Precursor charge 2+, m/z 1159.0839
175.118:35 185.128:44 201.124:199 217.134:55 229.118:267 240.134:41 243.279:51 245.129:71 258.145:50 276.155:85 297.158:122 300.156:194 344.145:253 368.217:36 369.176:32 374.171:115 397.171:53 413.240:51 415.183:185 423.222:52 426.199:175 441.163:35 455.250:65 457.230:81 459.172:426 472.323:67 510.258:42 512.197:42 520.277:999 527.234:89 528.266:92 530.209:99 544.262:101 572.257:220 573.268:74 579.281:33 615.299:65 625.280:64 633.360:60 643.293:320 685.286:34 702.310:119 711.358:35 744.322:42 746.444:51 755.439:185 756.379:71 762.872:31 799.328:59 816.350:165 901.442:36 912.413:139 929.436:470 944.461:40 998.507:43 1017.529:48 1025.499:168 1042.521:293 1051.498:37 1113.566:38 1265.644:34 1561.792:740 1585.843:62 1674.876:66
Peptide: DLDDIALPAQEFENLIPFEK (99%)
Modifications: none
Chemical formula: C106H161N23O35
Calculated mass: 2316.1525 Da
Error: +0.3 ppm
Intensity explained: 67%
Cleavages seen: 12 of 19
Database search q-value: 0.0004
Neutral mass: 2316.153 Da
Identified fragments: y4 (520.277), y13 (1561.792), b4 (459.172), b6 (643.293), b2 (229.118), b3 (344.145), b5 (572.257), a2 (201.124), int(DIA) (300.156), int(DDIA) (415.183), int(PAQE) (426.199), int(PAQ) (297.158), int(PAQEFE) (702.310), int(PFE) (374.171), a5 (544.262), y2 (276.155), int(LDDI) (457.230), int(PAQEF) (573.268), b7 (756.379), int(PF) (245.129), y14 (1674.876), a6 (615.299), b6-H2O (625.280), y5 (633.360), int(PF-CO) (217.134), y3 (423.222), int(DIAL) (413.240), y6 (746.444), y2-H2O (258.145), int(IA) (185.128), b4-H2O (441.163), y10 (1265.644)

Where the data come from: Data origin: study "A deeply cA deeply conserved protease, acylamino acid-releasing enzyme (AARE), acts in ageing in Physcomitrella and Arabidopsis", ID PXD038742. Proteins were cut into peptides with trypsin. These spectra were measured on Q Exactive.